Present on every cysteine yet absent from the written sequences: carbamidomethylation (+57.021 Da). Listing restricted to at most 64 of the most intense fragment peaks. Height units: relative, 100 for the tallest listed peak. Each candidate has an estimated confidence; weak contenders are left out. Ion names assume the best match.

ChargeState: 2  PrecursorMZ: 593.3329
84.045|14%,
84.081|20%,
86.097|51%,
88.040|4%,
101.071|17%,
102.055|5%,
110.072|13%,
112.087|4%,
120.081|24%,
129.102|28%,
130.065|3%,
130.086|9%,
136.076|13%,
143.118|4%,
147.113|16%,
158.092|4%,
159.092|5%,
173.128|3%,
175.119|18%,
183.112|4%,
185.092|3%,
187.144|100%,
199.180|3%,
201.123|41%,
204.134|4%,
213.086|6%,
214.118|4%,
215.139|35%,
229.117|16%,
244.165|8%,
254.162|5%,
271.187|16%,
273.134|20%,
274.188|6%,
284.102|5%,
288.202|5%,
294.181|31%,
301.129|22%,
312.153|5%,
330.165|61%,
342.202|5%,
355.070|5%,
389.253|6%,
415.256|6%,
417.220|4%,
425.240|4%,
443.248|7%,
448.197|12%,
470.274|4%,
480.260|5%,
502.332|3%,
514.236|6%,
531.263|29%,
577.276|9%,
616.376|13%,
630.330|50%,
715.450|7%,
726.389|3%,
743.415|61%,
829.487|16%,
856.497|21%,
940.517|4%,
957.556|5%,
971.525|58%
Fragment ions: imm(L/I) (86.097), imm(D) (88.040), imm(R-NH3) (112.087), y1-NH3 (158.092), y1 (175.119), a2 (187.144), LD-CO internal (201.123), VN internal (214.118), b2 (215.139), LD internal (229.117), b3-H2O (312.153), b3 (330.165), LDI internal (342.202), a4 (415.256), y4 (417.220), b4-H2O (425.240), b4 (443.248), y5-NH3 (514.236), y5 (531.263), y6 (630.330), y7-NH3 (726.389), y7 (743.415), y8 (856.497), y9 (971.525)
Likeliest peptide: TLDILVNNAGR
Estimated confidence: firm, 99%
Chemical formula: C50H88N16O17 | Monoisotopic mass: 1184.6513 Da | Bonds covered: 7 of 10 | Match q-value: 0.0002 | Stretches of unproven order: T1-L2, N8-G10

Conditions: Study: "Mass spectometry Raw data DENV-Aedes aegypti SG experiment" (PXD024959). Species listed for the study: Aedes aegypti and Dengue virus. Proteins were digested with trypsin.